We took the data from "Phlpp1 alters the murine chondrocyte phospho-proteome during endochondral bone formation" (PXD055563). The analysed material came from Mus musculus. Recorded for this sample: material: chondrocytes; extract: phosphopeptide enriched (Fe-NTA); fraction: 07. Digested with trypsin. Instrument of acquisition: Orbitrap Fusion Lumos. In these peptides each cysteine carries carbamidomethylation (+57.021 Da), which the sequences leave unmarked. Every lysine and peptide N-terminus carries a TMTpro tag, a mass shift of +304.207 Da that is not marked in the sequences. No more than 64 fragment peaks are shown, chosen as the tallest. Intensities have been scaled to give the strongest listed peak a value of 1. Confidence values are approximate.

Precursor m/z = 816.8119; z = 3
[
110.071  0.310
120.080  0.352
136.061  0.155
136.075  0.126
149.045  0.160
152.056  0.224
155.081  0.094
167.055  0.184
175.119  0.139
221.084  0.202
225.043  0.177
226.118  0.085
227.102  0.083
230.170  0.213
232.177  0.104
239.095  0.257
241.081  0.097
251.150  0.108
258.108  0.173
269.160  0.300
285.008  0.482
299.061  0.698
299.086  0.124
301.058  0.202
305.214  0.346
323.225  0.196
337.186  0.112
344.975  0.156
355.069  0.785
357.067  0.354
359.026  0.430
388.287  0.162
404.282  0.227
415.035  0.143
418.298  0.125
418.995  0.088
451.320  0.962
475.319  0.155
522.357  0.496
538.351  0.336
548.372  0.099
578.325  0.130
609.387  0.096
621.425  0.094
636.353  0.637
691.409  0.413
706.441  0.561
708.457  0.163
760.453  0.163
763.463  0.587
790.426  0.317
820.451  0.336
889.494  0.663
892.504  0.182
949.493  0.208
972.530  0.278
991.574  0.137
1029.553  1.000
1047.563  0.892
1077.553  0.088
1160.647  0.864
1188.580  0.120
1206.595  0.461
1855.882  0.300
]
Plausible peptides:
1) TTEPGVTGLILAVEGPASK | 99%
Molecular formula: C97[13C]14H188N22[15N]4O34
Cleavages seen: 12 of 18
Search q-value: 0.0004
Species: Mus musculus
Observed mass: 2447.414 Da
Interpreted peaks: 451.320 (y1), 538.351 (y2), 609.387 (y3), 706.441 (y4), 763.463 (y5), 892.504 (y6), 991.574 (y7), 636.353 (b3), 790.426 (b5), 889.494 (b6), 1047.563 (b8), 1160.647 (b9), 972.530 (b7-H2O), 1029.553 (b8-H2O), 226.118 (GPA internal), 305.214 (tag ion)